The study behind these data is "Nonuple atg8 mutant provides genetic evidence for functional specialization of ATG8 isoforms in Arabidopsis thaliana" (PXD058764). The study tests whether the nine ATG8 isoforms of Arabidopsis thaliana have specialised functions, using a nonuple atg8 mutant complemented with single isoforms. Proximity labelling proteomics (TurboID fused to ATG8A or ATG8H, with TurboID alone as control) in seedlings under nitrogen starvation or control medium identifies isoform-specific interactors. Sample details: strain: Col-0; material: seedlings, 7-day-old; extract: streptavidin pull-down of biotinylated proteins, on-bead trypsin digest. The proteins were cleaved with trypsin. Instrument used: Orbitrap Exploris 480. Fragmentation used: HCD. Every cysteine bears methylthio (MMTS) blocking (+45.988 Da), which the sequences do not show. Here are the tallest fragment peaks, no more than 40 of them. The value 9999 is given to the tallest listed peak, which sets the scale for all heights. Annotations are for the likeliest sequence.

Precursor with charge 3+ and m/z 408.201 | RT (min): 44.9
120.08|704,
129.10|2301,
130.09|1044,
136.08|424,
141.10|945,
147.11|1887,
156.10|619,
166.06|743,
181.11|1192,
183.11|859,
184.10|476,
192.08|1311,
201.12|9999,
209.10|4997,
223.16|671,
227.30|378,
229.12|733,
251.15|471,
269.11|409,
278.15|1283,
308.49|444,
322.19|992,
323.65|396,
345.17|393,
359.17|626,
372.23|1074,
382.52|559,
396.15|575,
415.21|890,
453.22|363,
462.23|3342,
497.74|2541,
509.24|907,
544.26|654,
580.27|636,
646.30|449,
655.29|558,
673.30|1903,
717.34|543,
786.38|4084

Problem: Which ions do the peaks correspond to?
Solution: {"y1 +K": 147.11, "y2 +M": 278.15, "y3 +H": 415.21, "y4 +E": 544.26, "y5 +E": 673.30, "y6 +I": 786.38, "y7^2 +H": 462.23, "y7^3": 308.49, "y8^2 +A": 497.74, "b2 +DL": 229.12, "y1-H2O": 129.10, "y1-NH3": 130.09, "y5-H2O": 655.29, "y7-H2O^2": 453.22, "a2": 201.12, "int AH-CO": 181.11, "int AH": 209.10, "int HI-CO": 223.16, "int HI": 251.15, "int HM": 269.11, "int LAH": 322.19, "int EEH": 396.15, "int HIEE": 509.24}

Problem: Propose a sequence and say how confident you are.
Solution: DLAHIEEHMK
Assignment confidence: very high